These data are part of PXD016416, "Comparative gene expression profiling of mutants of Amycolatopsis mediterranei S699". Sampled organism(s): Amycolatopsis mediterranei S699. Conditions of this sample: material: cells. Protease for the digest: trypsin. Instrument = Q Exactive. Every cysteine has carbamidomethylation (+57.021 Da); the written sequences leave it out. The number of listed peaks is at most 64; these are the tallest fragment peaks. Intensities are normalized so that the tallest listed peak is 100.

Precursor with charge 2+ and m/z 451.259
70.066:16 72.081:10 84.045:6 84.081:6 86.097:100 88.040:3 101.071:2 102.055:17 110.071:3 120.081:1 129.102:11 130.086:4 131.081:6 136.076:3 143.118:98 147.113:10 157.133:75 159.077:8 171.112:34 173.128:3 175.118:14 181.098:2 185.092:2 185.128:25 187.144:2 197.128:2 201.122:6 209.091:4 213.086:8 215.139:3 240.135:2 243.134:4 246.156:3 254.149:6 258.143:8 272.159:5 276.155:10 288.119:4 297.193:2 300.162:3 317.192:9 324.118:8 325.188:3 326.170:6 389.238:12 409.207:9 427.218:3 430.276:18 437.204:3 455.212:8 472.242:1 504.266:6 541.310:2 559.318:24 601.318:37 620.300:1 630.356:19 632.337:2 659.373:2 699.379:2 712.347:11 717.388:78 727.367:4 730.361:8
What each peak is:
84.045  imm E-H2O
86.097  imm L/I
102.055  imm E
131.081  internal SA-CO
157.133  a2
159.077  internal SA
173.128  internal LS-CO
175.118  y1
185.128  b2
201.122  internal LS
215.139  internal EL-CO
243.134  internal EL
246.156  y2
254.149  b3-H2O
272.159  b3
288.119  internal SAE
317.192  y3
325.188  b4-H2O
430.276  y4
472.242  b5
541.310  y5-H2O
559.318  y5
630.356  y6
699.379  y7-H2O
717.388  y7
Candidate: ALSAELAAR - very strong, 99%
Monoisotopic mass: 900.5029 Da; Explained intensity: 55%; Taxon: Amycolatopsis mediterranei; Order not fixed by the main ion series: A1-L2
Probably co-isolated: GLEPDLEK (2+), giving y1 147.113, b2 171.112, y2 276.155, y3 389.238, y4 504.266, y5 601.318, y6 730.361